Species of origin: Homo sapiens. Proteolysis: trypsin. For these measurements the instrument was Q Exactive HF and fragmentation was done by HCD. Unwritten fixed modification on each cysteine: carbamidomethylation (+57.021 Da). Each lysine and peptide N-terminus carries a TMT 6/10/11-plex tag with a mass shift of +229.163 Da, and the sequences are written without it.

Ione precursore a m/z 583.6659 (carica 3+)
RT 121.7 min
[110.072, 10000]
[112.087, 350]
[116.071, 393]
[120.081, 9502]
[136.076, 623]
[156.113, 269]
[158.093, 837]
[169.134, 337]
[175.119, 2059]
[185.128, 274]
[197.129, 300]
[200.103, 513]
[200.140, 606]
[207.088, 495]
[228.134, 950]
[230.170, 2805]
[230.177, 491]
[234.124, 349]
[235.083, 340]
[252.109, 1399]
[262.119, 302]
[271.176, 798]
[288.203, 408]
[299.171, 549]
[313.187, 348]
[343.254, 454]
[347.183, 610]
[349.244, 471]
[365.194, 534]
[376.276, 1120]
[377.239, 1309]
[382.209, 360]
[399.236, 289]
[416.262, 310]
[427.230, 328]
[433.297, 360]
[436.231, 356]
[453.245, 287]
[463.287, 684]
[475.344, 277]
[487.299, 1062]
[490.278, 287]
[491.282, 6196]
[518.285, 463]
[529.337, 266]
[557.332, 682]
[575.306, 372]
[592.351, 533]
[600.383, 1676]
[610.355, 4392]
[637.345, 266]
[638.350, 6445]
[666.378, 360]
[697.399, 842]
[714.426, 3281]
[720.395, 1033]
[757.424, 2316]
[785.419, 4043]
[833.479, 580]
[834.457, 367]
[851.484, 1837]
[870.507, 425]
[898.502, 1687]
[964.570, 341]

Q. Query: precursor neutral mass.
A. 1747.976 Da, obtained as 3 × (m/z − 1.00728).

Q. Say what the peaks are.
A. [(110.072, "Imm-H"), (112.087, "Imm-R-NH3"), (120.081, "Imm-F"), (158.093, "y1-NH3"), (175.119, "y1"), (185.128, "LA internal"), (200.103, "AQ internal"), (200.140, "NL-CO internal"), (228.134, "NL internal"), (230.170, "whole tag"), (234.124, "NF-CO internal"), (252.109, "HN internal"), (262.119, "NF internal"), (271.176, "y2-NH3"), (288.203, "y2"), (299.171, "NLA internal"), (313.187, "LAQ internal"), (349.244, "a1"), (365.194, "IHN internal"), (377.239, "b1"), (399.236, "y3-NH3"), (416.262, "y3"), (427.230, "NLAQ internal"), (436.231, "HNLA internal"), (463.287, "a2"), (487.299, "y4"), (491.282, "b2"), (518.285, "b6++"), (575.306, "b7++"), (600.383, "y5"), (610.355, "a3"), (638.350, "b3"), (697.399, "y6-NH3"), (714.426, "y6"), (757.424, "a4"), (785.419, "b4"), (834.457, "y7-NH3"), (851.484, "y7"), (870.507, "a5"), (898.502, "b5"), (964.570, "y8")]

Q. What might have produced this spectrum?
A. FNFFIHNLAQLR - 0.99